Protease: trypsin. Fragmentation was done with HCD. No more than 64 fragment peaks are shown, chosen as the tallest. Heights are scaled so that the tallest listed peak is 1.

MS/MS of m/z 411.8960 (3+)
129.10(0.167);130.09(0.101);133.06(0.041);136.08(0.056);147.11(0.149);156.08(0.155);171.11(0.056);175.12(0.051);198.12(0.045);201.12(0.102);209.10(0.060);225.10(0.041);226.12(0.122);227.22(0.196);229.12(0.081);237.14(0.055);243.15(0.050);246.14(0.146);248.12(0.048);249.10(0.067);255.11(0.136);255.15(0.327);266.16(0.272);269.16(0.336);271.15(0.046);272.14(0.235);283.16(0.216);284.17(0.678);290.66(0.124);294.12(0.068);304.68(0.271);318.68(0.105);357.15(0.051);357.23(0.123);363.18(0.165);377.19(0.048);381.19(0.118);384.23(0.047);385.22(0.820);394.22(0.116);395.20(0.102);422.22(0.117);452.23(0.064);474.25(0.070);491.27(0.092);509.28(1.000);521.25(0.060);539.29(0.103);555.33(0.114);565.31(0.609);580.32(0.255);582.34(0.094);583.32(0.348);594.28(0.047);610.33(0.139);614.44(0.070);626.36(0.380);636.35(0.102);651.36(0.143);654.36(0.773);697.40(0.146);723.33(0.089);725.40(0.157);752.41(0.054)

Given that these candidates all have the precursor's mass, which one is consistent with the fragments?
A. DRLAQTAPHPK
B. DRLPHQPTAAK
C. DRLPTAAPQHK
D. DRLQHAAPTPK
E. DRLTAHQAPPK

Pick C, DRLPTAAPQHK.

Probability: 99%
What each peak is: 129.10 [y1-H2O], 130.09 [y1-NH3], 147.11 [y1], 198.12 [int PQ-CO], 226.12 [int PQ], 255.11 [b2-NH3], 255.15 [y4²⁺], 266.16 [y2-H2O], 272.14 [b2], 283.16 [b5-H2O²⁺], 284.17 [y2], 290.66 [y5²⁺], 318.68 [b6-H2O²⁺], 357.23 [a3], 363.18 [int PQH], 385.22 [b3], 394.22 [y3-H2O], 395.20 [y3-NH3], 491.27 [y4-H2O], 509.28 [y4], 555.33 [a5], 565.31 [b5-H2O], 580.32 [y5], 583.32 [b5], 626.36 [a6], 636.35 [b6-H2O], 651.36 [y6], 654.36 [b6], 697.40 [a7], 725.40 [b7], 752.41 [y7]